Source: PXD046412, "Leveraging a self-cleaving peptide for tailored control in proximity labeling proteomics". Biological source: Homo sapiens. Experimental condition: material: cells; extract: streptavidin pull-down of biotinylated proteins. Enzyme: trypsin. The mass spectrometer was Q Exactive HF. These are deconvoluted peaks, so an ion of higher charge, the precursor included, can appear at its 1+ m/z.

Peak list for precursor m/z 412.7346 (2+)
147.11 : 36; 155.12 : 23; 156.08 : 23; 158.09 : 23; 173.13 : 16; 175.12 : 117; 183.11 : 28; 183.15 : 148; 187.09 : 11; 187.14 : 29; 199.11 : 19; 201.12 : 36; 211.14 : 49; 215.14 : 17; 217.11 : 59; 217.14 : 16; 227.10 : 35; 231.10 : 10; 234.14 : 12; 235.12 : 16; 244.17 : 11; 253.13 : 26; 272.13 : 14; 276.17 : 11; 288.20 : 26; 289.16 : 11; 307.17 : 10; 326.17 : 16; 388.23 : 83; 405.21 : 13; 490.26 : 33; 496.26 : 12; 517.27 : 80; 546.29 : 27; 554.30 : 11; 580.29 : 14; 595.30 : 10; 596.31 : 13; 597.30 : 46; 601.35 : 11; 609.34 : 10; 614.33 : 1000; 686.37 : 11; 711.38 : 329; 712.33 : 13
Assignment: LPPEVNR
Conf.: 0.99
Other candidates: none close
Modified residues: none | Elemental formula: C36H61N11O11 | Calculated monoisotopic mass: 823.4552 Da | Precursor mass error: -0.7 ppm | Share of listed intensity explained: 77% | Cleavages seen: 6 of 6 | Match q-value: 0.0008 | Species: Homo sapiens | Precursor neutral mass: 823.455 Da
Identified fragments: 158.09 is y1-NH3; 175.12 is y1; 183.15 is a2; 199.11 is internal-PE-CO; 211.14 is b2; 227.10 is internal-PE; 272.13 is y2-NH3; 289.16 is y2; 326.17 is internal-PEV; 388.23 is y3; 517.27 is y4; 596.31 is y5-H2O; 597.30 is y5-NH3; 614.33 is y5; 711.38 is y6